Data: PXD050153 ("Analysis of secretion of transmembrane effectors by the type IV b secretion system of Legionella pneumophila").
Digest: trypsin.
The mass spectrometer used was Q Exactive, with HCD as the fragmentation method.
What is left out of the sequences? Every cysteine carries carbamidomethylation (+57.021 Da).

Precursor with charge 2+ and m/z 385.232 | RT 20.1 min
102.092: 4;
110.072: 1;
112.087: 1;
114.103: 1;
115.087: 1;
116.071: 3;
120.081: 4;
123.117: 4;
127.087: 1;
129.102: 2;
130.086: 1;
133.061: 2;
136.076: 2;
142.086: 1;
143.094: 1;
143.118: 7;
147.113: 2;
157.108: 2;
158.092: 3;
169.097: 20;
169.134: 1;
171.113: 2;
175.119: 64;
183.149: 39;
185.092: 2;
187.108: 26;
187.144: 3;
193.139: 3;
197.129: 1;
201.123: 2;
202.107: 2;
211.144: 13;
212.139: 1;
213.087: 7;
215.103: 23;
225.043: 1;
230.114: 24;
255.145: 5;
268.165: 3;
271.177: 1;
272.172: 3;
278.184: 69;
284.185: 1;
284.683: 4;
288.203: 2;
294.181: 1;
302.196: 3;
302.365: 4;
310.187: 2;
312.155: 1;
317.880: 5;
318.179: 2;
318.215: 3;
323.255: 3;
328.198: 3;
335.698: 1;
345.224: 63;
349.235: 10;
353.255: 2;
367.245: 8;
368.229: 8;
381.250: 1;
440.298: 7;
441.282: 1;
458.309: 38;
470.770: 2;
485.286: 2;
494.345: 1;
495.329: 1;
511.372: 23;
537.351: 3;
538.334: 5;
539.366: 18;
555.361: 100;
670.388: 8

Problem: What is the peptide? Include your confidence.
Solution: VN(+0.98)PIGIR (99%)

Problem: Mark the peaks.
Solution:
m/z 175.119: y1
m/z 288.203: y2
m/z 345.224: y3
m/z 458.309: y4
m/z 555.361: y5
m/z 278.184: y5²⁺
m/z 670.388: y6
m/z 335.698: y6²⁺
m/z 215.103: b2
m/z 312.155: b3
m/z 157.108: y1-H2O
m/z 158.092: y1-NH3
m/z 271.177: y2-NH3
m/z 328.198: y3-NH3
m/z 440.298: y4-H2O
m/z 441.282: y4-NH3
m/z 538.334: y5-NH3
m/z 187.108: a2
m/z 143.118: int(IG-CO)
m/z 171.113: int(IG)
m/z 183.149: int(PI-CO)
m/z 185.092: int(N(+0.98)P-CO)
m/z 211.144: int(PI)
m/z 213.087: int(N(+0.98)P)
m/z 268.165: int(PIG)
m/z 381.250: int(PIGI)
m/z 112.087: R-NH3 immonium